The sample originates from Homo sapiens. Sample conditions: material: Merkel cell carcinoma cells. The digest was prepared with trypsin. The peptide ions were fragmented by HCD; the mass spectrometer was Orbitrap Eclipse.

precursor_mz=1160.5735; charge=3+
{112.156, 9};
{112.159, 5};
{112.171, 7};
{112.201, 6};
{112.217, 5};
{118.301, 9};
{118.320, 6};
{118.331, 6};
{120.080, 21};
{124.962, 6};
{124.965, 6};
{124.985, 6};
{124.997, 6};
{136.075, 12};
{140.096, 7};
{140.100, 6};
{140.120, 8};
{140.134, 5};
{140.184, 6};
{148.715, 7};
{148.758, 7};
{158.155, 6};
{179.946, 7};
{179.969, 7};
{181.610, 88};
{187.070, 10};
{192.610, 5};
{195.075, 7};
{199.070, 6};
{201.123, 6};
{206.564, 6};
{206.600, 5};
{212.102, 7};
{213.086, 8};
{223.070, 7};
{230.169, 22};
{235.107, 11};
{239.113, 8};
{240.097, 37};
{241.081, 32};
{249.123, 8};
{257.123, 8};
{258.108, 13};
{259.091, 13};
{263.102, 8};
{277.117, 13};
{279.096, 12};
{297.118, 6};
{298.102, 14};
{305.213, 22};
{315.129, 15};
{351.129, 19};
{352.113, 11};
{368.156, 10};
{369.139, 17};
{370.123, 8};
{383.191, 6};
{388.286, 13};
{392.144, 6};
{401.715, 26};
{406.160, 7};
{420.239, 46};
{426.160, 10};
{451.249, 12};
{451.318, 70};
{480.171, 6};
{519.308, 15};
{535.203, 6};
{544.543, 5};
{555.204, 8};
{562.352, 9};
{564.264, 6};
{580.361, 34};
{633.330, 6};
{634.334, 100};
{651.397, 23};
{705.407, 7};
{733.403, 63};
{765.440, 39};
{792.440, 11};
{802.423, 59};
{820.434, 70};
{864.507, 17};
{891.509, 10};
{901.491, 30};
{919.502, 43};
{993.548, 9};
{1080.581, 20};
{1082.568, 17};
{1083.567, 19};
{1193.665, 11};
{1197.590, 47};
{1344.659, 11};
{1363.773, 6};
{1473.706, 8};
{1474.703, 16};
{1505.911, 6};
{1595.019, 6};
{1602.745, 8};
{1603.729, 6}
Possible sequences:
#1 [TMTpro]-DVDVSVYDFEEEQQEGLLSEVNAEK[TMTpro] (0.99)
Calculated monoisotopic mass: 3478.7125 Da
Error: -4.0 ppm
Matched intensity: 68%
Protein: Transcriptional repressor CTCF (CTCF, P49711)
Position in protein: 220-244
Precursor neutral mass: 3478.699 Da
Stretches of unproven order: E12-E15, G16-L17
Fragment assignments: 634.334 [b3], 820.434 [b5], 451.318 [y1], 733.403 [b4], 802.423 [b5-H2O], 1197.590 [b8], 420.239 [b1], 919.502 [b6], 765.440 [y4], 240.097 [internal EQ-H2O], 580.361 [y2], 241.081 [internal EE-H2O], 901.491 [b6-H2O], 651.397 [y3], 305.213 [intact tag], 120.080 [F immonium], 1080.581 [y7], 1083.567 [b7 iso1], 864.507 [y5], 1082.568 [b7], 315.129 [internal QEG], 519.308 [b2], 258.108 [internal EQ], 277.117 [internal FE], 259.091 [internal EE], 279.096 [internal YD], 136.075 [Y immonium], 235.107 [internal DF-CO], 1193.665 [y8], 792.440 [a5], 1344.659 [b9], 891.509 [a6], 187.070 [internal EG], 562.352 [y2-H2O], 993.548 [y6], 555.204 [internal YDFE], 257.123 [internal QQ], 249.123 [internal FE-CO], 263.102 [internal DF], 1473.706 [b10], 1602.745 [b11], 705.407 [a4], 406.160 [internal FEE], 535.203 [internal FEEE], 297.118 [internal QEG-H2O], 1363.773 [y10], 392.144 [internal DFE], 201.123 [internal LS]